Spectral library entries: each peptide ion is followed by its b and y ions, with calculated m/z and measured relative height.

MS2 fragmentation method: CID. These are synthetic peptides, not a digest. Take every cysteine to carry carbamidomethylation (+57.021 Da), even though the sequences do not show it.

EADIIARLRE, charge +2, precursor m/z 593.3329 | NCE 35
201.0870 <10> b2; 304.1616 <20> y2; 316.1139 <100> b3;
322.6956 <10> y5++; 379.2376 <20> y6++; 417.2456 <70> y3;
429.1980 <110> b4; 435.7796 <999> y7++; 493.2931 <50> y8++;
519.8063 <300> b9++; 528.8116 <979> y9++; 542.2820 <40> b5;
644.3839 <20> y5; 757.4679 <20> y6; 769.4203 <50> b7;
882.5043 <40> b8

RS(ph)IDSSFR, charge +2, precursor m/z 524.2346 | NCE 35
175.1190 <110> y1; 248.6293 <10> y4++; 276.6125 <40> b4++;
306.1428 <20> y5++; 322.1874 <40> y2; 324.1068 <130> b2;
362.6848 <30> y6++; 409.2194 <100> y3; 437.1908 <50> b3;
446.1840 <110> y7++; 496.2514 <999> y4; 552.2178 <280> b4;
611.2784 <80> y5; 639.2498 <60> b5; 724.3624 <170> y6;
726.2818 <20> b6; 873.3502 <100> b7; 891.3608 <40> y7

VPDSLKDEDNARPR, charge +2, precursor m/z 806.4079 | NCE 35
272.1717 <60> y2; 399.1874 <10> b4; 428.2728 <10> y3;
429.2148 <40> y7++; 442.7216 <10> b8++; 486.7283 <20> y8++;
499.3099 <20> y4; 512.2715 <40> b5; 550.7758 <20> y9++;
607.3178 <20> y10++; 613.3528 <500> y5; 640.3665 <90> b6;
650.8339 <999> y11++; 670.8257 <30> b12++; 708.3473 <290> y12++;
719.3521 <40> b13++; 728.3798 <160> y6; 755.3934 <270> b7;
756.8737 <140> y13++; 857.4224 <410> y7; 884.4360 <80> b8;
972.4493 <80> y8; 999.4630 <370> b9; 1100.5443 <10> y9;
1113.5059 <10> b10; 1340.6440 <70> b12; 1437.6969 <30> b13

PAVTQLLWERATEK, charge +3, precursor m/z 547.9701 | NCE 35
169.0972 <100> b2; 268.1656 <70> b3; 276.1554 <10> y2;
302.6743 <20> y5++; 367.1956 <10> y6++; 369.2133 <20> b4;
377.2031 <10> y3; 448.2402 <40> y4; 460.2352 <100> y7++;
497.2718 <50> b5; 516.7773 <60> y8++; 573.3193 <100> y9++;
597.8351 <30> b10++; 604.3413 <50> y5; 610.3559 <70> b6;
633.3537 <30> b11++; 637.3486 <90> y10++; 683.8775 <30> b12++;
687.8724 <490> y11++; 723.4399 <50> b7; 733.3839 <40> y6;
737.4066 <999> y12++; 748.3988 <70> b13++; 772.9252 <579> y13++;
919.4632 <60> y7; 1032.5472 <20> y8; 1145.6313 <10> y9

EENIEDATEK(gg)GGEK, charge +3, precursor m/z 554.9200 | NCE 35
316.6718 <20> y5++; 381.1931 <20> y6++; 390.1983 <30> y4;
431.7169 <60> y7++; 467.2354 <30> y8++; 524.7489 <180> y9++;
589.2702 <999> y10++; 645.8123 <100> y11++; 694.3022 <20> b12++;
702.8337 <150> y12++

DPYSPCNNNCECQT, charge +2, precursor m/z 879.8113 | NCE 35
376.1503 <509> b3; 408.1548 <137> y3; 463.1823 <822> b4;
537.1973 <98> y4; 560.2351 <39> b5; 697.2280 <215> y5;
720.2657 <255> b6; 811.2709 <725> y6; 834.3087 <313> b7;
925.3138 <176> y7; 948.3516 <235> b8; 1039.3568 <215> y8;
1062.3945 <294> b9; 1199.3875 <157> y9; 1222.4252 <196> b10;
1296.4402 <999> y10; 1351.4678 <529> b11; 1383.4722 <529> y11;
1511.4984 <274> b12

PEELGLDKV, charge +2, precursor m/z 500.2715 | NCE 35
227.1026 <509> b2; 246.1812 <270> y2; 356.1452 <500> b3;
361.2082 <200> y3; 441.7320 <180> b8++; 451.7451 <30> y8++;
469.2293 <500> b4; 474.2922 <100> y4; 526.2507 <100> b5;
531.3137 <689> y5; 639.3348 <380> b6; 644.3978 <460> y6;
754.3618 <969> b7; 773.4404 <999> y7; 882.4567 <290> b8;
902.4829 <340> y8

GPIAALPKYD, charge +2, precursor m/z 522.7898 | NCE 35
155.0815 <40> b2; 268.1656 <200> b3; 297.1081 <160> y2;
339.2027 <370> b4; 353.6921 <10> y6++; 374.7394 <20> b8++;
389.2107 <240> y7++; 410.2398 <949> b5; 425.2031 <120> y3;
445.7527 <70> y8++; 456.2711 <130> b9++; 494.2791 <999> y9++;
620.3766 <40> b7; 635.3399 <849> y5; 706.3770 <999> y6;
748.4716 <120> b8; 777.4141 <889> y7; 890.4982 <110> y8;
911.5349 <170> b9

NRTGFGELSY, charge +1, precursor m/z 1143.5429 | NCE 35
372.1990 <40> b3; 429.2205 <40> b4; 576.2889 <60> b5;
633.3104 <120> b6; 762.3529 <999> b7; 772.3512 <20> y7;
873.3989 <60> y8; 875.4370 <140> b8; 962.4690 <539> b9;
1029.5000 <120> y9

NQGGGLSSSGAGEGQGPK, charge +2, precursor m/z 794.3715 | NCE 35
243.1088 <60> b2; 244.1656 <20> y2; 300.1302 <30> b3;
301.1870 <110> y3; 357.1517 <20> b4; 414.1732 <20> b5;
429.2456 <20> y4; 486.2671 <280> y5; 527.2573 <100> b6;
614.2892 <80> b7; 615.3097 <90> y6; 616.2993 <50> y14++;
672.3311 <509> y7; 673.3207 <220> y16++; 701.3213 <50> b8;
737.3500 <130> y17++; 743.3682 <160> y8; 800.3897 <180> y9;
845.3748 <30> b10; 887.4218 <420> y10; 916.4119 <110> b11;
973.4333 <20> b12; 974.4537 <599> y11; 1061.4858 <999> y12;
1102.4760 <90> b13; 1159.4974 <10> b14; 1174.5698 <100> y13;
1231.5913 <120> y14; 1287.5560 <70> b15; 1288.6128 <160> y15;
1344.5775 <30> b16; 1345.6343 <490> y16

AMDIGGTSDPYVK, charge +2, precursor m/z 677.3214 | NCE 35
203.0849 <30> b2; 246.1812 <20> y2; 318.1118 <360> b3;
409.2445 <10> y3; 431.1959 <190> b4; 488.2173 <150> b5;
506.2973 <360> y4; 518.7691 <20> y10++; 545.2388 <70> b6;
576.2826 <80> y11++; 621.3243 <150> y5; 641.8029 <50> y12++;
646.2865 <140> b7; 708.3563 <230> y6; 733.3185 <70> b8;
809.4039 <140> y7; 848.3455 <260> b9; 866.4254 <370> y8;
923.4469 <999> y9; 1036.5310 <140> y10; 1108.4615 <30> b11;
1151.5579 <170> y11; 1207.5299 <160> b12

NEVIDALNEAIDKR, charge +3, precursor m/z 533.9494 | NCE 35
244.0928 <130> b2; 303.2139 <50> y2; 343.1612 <140> b3;
456.2453 <20> b4; 479.7694 <20> y8++; 515.2880 <50> y9++;
572.8015 <160> y10++; 629.3435 <729> y11++; 678.8777 <999> y12++;
743.3990 <20> y13++